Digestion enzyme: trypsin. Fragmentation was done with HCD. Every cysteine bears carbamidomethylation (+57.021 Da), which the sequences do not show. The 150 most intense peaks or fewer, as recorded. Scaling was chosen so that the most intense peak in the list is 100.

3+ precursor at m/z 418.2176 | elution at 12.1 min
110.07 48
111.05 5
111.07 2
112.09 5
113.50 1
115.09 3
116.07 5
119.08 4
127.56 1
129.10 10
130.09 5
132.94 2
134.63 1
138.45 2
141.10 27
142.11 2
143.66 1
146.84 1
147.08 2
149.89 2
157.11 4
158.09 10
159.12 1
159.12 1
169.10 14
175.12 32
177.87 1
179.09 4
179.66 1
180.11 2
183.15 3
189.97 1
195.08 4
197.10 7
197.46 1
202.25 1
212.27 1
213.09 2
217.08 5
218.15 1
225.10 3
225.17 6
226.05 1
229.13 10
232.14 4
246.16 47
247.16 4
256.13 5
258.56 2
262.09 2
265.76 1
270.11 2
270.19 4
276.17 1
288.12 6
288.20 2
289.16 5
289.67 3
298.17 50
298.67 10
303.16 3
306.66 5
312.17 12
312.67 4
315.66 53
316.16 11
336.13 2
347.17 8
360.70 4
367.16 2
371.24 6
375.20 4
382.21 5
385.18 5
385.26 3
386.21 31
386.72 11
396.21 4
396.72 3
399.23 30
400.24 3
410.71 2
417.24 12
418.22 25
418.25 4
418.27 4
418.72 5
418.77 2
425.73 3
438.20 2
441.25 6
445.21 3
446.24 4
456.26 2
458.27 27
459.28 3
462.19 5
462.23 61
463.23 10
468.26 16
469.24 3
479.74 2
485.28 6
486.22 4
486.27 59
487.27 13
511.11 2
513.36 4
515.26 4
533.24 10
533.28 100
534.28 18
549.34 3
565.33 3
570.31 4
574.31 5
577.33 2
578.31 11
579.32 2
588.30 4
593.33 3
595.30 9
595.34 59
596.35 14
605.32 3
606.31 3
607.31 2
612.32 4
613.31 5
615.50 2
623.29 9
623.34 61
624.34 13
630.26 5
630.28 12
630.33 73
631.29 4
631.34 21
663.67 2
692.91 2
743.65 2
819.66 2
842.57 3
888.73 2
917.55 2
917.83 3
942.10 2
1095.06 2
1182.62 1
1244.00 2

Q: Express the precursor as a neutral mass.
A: 1251.631 Da, obtained as 3 × (m/z − 1.00728).

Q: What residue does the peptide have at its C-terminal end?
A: Arginine, written R.

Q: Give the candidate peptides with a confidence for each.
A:
1. RLESHPASEAR 0.99

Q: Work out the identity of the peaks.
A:
462.23  y(4)+
486.27  b(4)+
315.66  y(6)++
110.07  immonium H
246.16  y(2)+
175.12  y(1)+
399.23  b(3)+
458.27  a(4)+
141.10  internal-PA-CO
418.22  parent+++
468.26  b(4)-H2O+
169.10  internal-PA
487.27  b(4)+ M+1
312.17  b(5)++
316.16  y(6)++ M+1
158.09  y(1)-NH3+
463.23  y(4)+ M+1
229.13  y(2)-NH3+
197.10  internal-SH-CO
371.24  a(3)+
288.12  internal-ASE
382.21  b(3)-NH3+
385.18  internal-PASE
256.13  internal-PAS
306.66  y(6)-H2O++
112.09  immonium R-NH3
217.08  internal-ES
375.20  y(3)+
270.19  b(2)+
515.26  y(5)-H2O+
157.11  y(1)-H2O+
247.16  y(2)+ M+1
360.70  b(6)++
396.21  b(7)++
312.67  b(5)++ M+1
445.21  y(4)-NH3+
605.32  b(5)-H2O+
225.10  internal-SH
469.24  b(4)-NH3+
303.16  b(5)-H2O++
400.24  b(3)+ M+1
396.72  b(7)++ M+1
270.11  internal-ASE-H2O
111.07  immonium H M+1
142.11  internal-PA-CO M+1

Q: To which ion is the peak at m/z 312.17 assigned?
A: Ion b(5)++ is the peak at m/z 312.17: the first 5 residues (RLESH), charge 2+.